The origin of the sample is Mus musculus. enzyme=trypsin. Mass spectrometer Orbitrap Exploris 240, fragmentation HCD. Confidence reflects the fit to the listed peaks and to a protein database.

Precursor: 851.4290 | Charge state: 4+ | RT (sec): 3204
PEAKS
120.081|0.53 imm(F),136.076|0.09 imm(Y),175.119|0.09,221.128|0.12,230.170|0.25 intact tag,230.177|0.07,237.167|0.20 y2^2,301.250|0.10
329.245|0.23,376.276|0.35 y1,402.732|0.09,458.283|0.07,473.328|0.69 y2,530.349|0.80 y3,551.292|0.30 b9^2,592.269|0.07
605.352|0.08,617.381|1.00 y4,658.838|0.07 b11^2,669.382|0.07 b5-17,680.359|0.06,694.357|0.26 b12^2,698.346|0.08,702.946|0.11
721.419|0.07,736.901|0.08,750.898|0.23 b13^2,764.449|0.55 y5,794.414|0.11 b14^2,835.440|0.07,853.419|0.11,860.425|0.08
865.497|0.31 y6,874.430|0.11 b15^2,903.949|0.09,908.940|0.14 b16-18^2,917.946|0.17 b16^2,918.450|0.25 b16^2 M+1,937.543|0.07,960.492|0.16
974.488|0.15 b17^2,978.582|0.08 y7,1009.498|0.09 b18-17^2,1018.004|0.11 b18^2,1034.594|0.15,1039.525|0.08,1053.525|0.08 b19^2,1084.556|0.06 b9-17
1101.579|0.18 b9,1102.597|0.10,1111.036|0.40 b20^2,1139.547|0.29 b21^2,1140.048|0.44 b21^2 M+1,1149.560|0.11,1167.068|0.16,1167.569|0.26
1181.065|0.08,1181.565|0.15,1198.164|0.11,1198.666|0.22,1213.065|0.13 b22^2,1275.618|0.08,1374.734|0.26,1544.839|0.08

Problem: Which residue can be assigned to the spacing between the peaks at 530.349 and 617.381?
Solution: The difference is 87.032, which corresponds to serine (S), residue mass 87.032.

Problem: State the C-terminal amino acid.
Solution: K, lysine.

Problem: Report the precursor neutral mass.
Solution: First m/z − 1.00728, then × 4: 3401.687 Da.

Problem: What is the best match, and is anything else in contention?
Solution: RYRLPSNVDQSALSC(cam)SLSADGM(ox)LTFSGPK(tmt) - 99%

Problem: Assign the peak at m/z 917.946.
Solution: You are looking at b16^2 at m/z 917.946, which corresponds to the first 16 residues (RYRLPSNVDQSALSCS), charge 2+.